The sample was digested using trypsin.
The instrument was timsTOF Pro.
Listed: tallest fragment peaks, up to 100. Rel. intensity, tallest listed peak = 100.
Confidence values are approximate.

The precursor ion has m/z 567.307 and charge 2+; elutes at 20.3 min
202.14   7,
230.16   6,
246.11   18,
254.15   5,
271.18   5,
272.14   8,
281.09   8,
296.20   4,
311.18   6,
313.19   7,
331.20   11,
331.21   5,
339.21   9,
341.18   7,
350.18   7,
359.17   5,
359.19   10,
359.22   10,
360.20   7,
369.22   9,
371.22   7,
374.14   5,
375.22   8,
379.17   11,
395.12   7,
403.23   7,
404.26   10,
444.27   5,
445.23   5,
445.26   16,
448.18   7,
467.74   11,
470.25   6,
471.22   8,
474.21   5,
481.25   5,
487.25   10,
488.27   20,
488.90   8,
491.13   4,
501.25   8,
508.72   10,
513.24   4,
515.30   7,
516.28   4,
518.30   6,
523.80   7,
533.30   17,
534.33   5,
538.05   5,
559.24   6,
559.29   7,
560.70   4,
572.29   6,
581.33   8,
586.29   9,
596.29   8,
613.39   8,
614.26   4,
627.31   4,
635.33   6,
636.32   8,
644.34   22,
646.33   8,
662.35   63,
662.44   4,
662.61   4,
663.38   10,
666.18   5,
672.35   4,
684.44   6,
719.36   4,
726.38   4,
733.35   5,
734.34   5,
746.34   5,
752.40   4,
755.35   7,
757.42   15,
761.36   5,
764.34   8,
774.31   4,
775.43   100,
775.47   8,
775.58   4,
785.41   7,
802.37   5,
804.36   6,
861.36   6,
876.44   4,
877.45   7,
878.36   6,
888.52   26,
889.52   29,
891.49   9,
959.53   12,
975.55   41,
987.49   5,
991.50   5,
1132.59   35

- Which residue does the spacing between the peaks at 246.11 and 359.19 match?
  Gap of 113.08 observed, consistent with residue mass 113.08 for leucine or isoleucine (L/I).

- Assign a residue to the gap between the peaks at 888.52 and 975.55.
  It works out to 87.03, which fits serine (S) (residue mass 87.03).

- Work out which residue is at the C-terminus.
  Arginine [R].

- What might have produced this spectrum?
  SASLIEETKR
How sure: confident

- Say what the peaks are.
  246.11 = b3 | 341.18 = b4-H2O | 359.19 = b4 | 404.26 = y3 | 488.27 = y8^2 | 515.30 = y4-H2O | 516.28 = y4-NH3 | 523.80 = y9^2 | 533.30 = y4 | 644.34 = y5-H2O | 662.35 = y5 | 757.42 = y6-H2O | 775.43 = y6 | 888.52 = y7 | 975.55 = y8

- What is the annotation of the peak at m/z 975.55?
  m/z 975.55 is assigned as y8, that is, the last 8 residues (SLIEETKR), charge 1+.

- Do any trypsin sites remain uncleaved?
  Missed sites: 1, after K9.